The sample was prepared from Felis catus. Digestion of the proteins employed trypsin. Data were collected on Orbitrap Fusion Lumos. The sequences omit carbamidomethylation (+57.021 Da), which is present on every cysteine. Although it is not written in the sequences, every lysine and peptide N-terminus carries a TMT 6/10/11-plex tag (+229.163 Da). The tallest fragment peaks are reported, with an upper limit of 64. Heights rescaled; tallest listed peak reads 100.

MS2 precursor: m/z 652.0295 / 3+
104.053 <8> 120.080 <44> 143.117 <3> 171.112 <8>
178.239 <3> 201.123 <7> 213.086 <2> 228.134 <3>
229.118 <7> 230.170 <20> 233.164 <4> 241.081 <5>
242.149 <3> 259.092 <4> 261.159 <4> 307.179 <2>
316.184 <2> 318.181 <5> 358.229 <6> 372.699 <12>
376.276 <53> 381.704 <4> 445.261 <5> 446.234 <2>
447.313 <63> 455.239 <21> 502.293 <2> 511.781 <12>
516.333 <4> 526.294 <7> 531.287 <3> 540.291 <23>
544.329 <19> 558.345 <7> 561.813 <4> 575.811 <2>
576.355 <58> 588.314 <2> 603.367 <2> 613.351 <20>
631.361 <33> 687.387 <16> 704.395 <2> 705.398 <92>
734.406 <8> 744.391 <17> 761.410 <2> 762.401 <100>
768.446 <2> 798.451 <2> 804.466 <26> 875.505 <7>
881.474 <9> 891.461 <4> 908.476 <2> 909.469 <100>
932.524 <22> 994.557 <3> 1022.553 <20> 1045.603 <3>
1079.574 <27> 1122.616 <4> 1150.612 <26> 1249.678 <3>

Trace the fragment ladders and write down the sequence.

The precursor is at m/z 652.0295, its charge is 3+, and its neutral mass is 1953.067 Da.

y-ion ladder, read starting at the C-terminus, from H2O plus a proton (19.018):
y1 376.276: +357.258 = K(+229.16)
y2 447.313: +71.037 = A
y3 576.355: +129.042 = E
y4 705.398: +129.043 = E
y5 804.466: +99.068 = V
y6 875.505: +71.039 = A
y7 932.524: +57.019 = G
y8 1045.603: +113.079 = L/I
Final y -> MH+: 908.47 = a gap, not read here

Start at 1.007 (a proton) and follow the b series from the N-terminus:
b1 358.229: +357.222 = Q with the terminal +229.16
b2 445.261: +87.032 = S
b3 544.329: +99.068 = V
b4 631.361: +87.032 = S
b5 762.401: +131.040 = M
b6 909.469: +147.068 = F
b7 1022.553: +113.084 = L/I
b8 1079.574: +57.021 = G
b9 1150.612: +71.038 = A
b10 1249.678: +99.066 = V

Matched to QSVSMFLGAVEEAK, 1953.065 Da calc. The mass differences alone cannot distinguish L from I.

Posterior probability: 0.99
Fragment annotation: y1 (376.276) | y2 (447.313) | y3 (576.355) | y4 (705.398) | y5 (804.466) | y6 (875.505) | y7 (932.524) | y8 (1045.603) | b1 (358.229) | b2 (445.261) | b3 (544.329) | b4 (631.361) | b5 (762.401) | b6 (909.469) | b7 (1022.553) | b8 (1079.574) | b9 (1150.612) | b10 (1249.678) | y3-H2O (558.345) | y4-H2O (687.387) | b4-H2O (613.351) | b5-H2O (744.391) | b6-H2O (891.461) | a3 (516.333) | a4 (603.367) | a5 (734.406) | a6 (881.474) | a7 (994.557) | a9 (1122.616) | int LG-CO (143.117) | int LG (171.112) | int VE-CO (201.123) | int GAV (228.134) | int VE (229.118) | int FL-CO (233.164) | int EE-H2O (241.081) | int LGA (242.149) | int EE (259.092) | int FL (261.159) | int FLG (318.181) | Imm-M (104.053) | Imm-F (120.080) | intact tag (230.170)